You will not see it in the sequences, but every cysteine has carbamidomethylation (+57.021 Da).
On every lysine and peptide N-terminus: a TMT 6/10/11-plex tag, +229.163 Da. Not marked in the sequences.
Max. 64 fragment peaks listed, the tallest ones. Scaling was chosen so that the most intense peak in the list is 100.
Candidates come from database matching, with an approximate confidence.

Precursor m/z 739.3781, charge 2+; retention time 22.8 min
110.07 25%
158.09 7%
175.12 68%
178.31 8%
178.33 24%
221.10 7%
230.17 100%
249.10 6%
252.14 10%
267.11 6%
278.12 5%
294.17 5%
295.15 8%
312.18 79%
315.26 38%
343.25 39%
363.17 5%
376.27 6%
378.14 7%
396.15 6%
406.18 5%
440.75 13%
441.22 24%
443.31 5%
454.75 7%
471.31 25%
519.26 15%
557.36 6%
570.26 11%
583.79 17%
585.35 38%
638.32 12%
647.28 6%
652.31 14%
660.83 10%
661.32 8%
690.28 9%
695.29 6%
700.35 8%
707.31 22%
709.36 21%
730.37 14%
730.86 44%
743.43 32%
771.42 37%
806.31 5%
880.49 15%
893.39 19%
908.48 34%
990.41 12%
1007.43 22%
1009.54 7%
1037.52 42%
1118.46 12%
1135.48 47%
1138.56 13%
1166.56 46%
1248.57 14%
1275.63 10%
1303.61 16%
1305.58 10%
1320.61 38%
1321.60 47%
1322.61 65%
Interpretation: IQNWHEEHR
Match probability: 99%
Other possibilities: none
Calculated mass: 1476.7425 Da
Precursor error: -0.6 ppm
Bonds covered: 8 of 8
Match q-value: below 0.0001
Taxon: Homo sapiens
Observed mass: 1476.742 Da
Residues whose order the peaks leave open: none
Labelled peaks:
110.07 25% H immonium
158.09 7% y1-NH3
175.12 68% y1
178.31 8% ?
178.33 24% ?
221.10 7% ?
230.17 100% intact tag
249.10 6% ?
252.14 10% ?
267.11 6% internal HE
278.12 5% ?
294.17 5% ?
295.15 8% y2-NH3
312.18 79% y2
315.26 38% a1
343.25 39% b1
363.17 5% ?
376.27 6% ?
378.14 7% ?
396.15 6% internal HEE
406.18 5% ?
440.75 13% ?
441.22 24% y3
443.31 5% a2
454.75 7% b5++
471.31 25% b2
519.26 15% b6++
557.36 6% a3
570.26 11% y4
583.79 17% b7++
585.35 38% b3
638.32 12% ?
647.28 6% ?
652.31 14% b8++
660.83 10% ?
661.32 8% ?
690.28 9% y5-NH3
695.29 6% ?
700.35 8% ?
707.31 22% y5
709.36 21% ?
730.37 14% p-H2O++
730.86 44% p-NH3++
743.43 32% a4
771.42 37% b4
806.31 5% ?
880.49 15% a5
893.39 19% y6
908.48 34% b5
990.41 12% y7-NH3
1007.43 22% y7
1009.54 7% ?
1037.52 42% b6
1118.46 12% y8-NH3
1135.48 47% y8
1138.56 13% ?
1166.56 46% b7
1248.57 14% ?
1275.63 10% a8
1303.61 16% b8
1305.58 10% ?
1320.61 38% ?
1321.60 47% ?
1322.61 65% ?

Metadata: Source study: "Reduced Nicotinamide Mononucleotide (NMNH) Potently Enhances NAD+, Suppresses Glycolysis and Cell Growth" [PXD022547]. Species of origin: Homo sapiens. Sample conditions: material: cultured cells. Protein digestion was performed with trypsin. The spectra come from Orbitrap Fusion Lumos, and fragmentation was by HCD.